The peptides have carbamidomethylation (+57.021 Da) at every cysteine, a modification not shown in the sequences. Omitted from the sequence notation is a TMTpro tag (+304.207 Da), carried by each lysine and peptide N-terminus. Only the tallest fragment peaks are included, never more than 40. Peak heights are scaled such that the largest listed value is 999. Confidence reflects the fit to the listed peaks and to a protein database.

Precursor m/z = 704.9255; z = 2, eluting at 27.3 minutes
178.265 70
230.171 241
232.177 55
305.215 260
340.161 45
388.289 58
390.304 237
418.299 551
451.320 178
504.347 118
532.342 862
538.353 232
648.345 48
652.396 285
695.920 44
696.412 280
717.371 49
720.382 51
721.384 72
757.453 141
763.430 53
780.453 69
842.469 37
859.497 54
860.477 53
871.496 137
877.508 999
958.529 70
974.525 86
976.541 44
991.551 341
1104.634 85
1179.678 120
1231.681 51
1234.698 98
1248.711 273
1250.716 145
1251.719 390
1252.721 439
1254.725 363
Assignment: LNPQNSK
Chance of being right: 99%
Mods: only the fixed ones; Molecular formula: C49[13C]14H107N13[15N]4O18; Calculated mass: 1407.8331 Da; Precursor mass error: +2.4 ppm; Bond coverage: 6 of 6; Protein match: Mitochondrial intermediate peptidase (Mipep, A6H611); Protein positions: 344-350; Species: Mus musculus
Assignments: {"tag ion": 305.22, "int. NPQ": 340.16, "a1": 390.30, "b1": 418.30, "y1": 451.32, "a2": 504.35, "b2": 532.34, "y2": 538.35, "y3": 652.40, "prec-H2O(2+)": 695.92, "prec-NH3(2+)": 696.41, "b4": 757.45, "y4-NH3": 763.43, "y4": 780.45, "y5-H2O": 859.50, "y5-NH3": 860.48, "b5": 871.50, "y5": 877.51, "b6": 958.53, "y6-NH3": 974.53, "y6": 991.55}

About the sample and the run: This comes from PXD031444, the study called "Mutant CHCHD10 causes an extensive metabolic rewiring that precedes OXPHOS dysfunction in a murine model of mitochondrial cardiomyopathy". The specimen is from Mus musculus. The sample: material: heart. Cleavage enzyme: trypsin. The measurements used Orbitrap Fusion Lumos as the mass spectrometer and HCD for fragmentation.